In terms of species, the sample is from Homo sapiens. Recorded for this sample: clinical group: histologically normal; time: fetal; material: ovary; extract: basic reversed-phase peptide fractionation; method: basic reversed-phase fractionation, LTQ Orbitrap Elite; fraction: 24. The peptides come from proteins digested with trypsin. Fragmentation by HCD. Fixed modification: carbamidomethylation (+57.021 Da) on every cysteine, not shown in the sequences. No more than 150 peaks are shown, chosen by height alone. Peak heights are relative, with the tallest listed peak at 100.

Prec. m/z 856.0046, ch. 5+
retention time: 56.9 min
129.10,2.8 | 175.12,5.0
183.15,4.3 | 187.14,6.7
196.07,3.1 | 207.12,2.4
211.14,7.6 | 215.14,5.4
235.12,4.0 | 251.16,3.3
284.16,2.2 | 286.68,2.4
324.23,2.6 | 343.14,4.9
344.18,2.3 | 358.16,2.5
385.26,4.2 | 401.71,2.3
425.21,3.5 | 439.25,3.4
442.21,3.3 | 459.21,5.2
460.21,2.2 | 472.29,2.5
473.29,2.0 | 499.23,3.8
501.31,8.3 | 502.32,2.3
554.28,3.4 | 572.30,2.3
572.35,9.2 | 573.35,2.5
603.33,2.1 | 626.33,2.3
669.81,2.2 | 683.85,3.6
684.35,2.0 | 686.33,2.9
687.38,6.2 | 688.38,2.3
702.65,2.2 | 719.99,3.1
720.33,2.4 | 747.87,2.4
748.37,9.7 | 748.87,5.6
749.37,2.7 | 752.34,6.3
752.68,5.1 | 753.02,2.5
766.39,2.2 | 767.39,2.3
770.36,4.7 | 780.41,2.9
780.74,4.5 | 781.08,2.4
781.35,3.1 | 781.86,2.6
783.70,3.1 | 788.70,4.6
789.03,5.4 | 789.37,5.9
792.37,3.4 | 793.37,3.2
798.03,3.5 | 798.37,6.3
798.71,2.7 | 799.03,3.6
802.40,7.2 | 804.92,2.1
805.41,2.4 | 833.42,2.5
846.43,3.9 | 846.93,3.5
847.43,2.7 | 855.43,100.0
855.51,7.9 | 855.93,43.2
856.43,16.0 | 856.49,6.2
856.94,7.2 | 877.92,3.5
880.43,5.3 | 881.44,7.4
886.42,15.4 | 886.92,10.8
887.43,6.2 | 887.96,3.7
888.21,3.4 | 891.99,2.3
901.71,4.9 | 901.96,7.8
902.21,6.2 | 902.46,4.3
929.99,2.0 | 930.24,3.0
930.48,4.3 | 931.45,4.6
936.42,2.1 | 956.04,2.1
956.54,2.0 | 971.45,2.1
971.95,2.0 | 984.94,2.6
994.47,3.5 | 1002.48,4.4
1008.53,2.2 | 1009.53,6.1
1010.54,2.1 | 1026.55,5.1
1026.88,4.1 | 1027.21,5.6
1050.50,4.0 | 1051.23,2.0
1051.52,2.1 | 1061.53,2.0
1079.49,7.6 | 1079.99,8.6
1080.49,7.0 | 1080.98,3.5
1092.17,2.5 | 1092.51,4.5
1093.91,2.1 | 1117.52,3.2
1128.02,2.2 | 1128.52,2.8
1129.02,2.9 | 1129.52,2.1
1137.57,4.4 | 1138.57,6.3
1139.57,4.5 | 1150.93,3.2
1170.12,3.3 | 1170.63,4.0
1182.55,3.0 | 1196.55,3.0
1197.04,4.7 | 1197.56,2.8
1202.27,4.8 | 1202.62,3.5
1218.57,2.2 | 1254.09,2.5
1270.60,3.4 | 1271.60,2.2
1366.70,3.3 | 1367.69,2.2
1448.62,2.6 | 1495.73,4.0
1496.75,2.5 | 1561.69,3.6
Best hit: SSIHNFMTHPEFRIEDSEPHIPLIDDTDAEDDAPTKR (confidence 99%)
Modified residues: none
Chemical formula: C184H279N51O65S
Monoisotopic mass: 4274.9815 Da
Precursor error: +1.2 ppm
Intensity explained: 29%
Peaks accounted for: [(886.42, "y16^2"), (886.92, "y16^2+i"), (572.35, "y5"), (1079.99, "b18^2+i"), (501.31, "y4"), (1079.49, "b18^2"), (802.40, "y7"), (1080.49, "b18^2+2i"), (798.37, "b20^3+i"), (752.34, "b19^3"), (887.43, "y16^2+2i"), (687.38, "y6"), (752.68, "b19^3+i"), (175.12, "y1"), (931.45, "y8"), (1092.51, "b28^3+i"), (1002.48, "y9"), (1561.69, "y14"), (1080.98, "b18^2+3i"), (877.92, "y16-NH3^2"), (798.03, "b20^3"), (425.21, "b4"), (554.28, "int PLIDD"), (439.25, "int PLID"), (251.16, "y4^2"), (1117.52, "y10"), (781.35, "y14^2"), (719.99, "b18^3"), (1196.55, "b20^2"), (686.33, "b6"), (1129.02, "b19^2+2i"), (1128.52, "b19^2+i"), (798.71, "b20^3+2i"), (1448.62, "y13"), (781.86, "y14^2+i"), (324.23, "int IPL"), (358.16, "int IED"), (573.35, "y5+i"), (1092.17, "b28^3"), (753.02, "b19^3+2i"), (286.68, "y5^2"), (720.33, "b18^3+i"), (688.38, "y6+i"), (401.71, "y7^2"), (502.32, "y4+i"), (1218.57, "y11"), (1128.02, "b19^2"), (971.45, "b16^2"), (1129.52, "b19^2+3i"), (971.95, "b16^2+i")]